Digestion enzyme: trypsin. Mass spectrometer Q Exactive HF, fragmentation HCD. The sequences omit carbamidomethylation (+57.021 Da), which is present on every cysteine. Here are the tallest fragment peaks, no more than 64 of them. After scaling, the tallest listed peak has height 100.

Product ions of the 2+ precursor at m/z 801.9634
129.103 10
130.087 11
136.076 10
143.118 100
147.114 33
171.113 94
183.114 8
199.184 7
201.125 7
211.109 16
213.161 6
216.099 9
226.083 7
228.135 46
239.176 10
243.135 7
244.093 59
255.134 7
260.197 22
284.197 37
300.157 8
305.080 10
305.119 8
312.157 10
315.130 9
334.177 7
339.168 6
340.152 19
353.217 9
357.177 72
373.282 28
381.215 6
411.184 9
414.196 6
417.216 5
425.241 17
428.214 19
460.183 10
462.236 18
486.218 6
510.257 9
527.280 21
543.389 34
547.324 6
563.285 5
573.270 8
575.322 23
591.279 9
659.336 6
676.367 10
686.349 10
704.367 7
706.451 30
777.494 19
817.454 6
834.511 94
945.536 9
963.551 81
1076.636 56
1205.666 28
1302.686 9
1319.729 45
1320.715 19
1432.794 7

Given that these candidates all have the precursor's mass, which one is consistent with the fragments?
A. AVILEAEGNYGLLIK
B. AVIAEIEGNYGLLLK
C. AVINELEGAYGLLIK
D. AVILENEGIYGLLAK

Candidate C: AVINELEGAYGLLIK. Per candidate, the matched b and y ions number 9 for A, 9 for B, 14 for C and 8 for D.

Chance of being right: 99%
Assignments:
147.114	y1+
260.197	y2+
373.282	y3+
543.389	y5+
706.451	y6+
777.494	y7+
834.511	y8+
963.551	y9+
1076.636	y10+
1319.729	y12+
1432.794	y13+
171.113	b2+
284.197	b3+
527.280	b5+
129.103	y1-H2O+
130.087	y1-NH3+
945.536	y9-H2O+
1302.686	y12-NH3+
381.215	b4-NH3+
510.257	b5-NH3+
143.118	a2+
213.161	internal-VI
216.099	internal-NE-CO
226.083	internal-NE-H2O
228.135	internal-IN
243.135	internal-EL
244.093	internal-NE
300.157	internal-LEG
334.177	internal-YGL
339.168	internal-INE-H2O
357.177	internal-INE
486.218	internal-NELE
136.076	immonium Y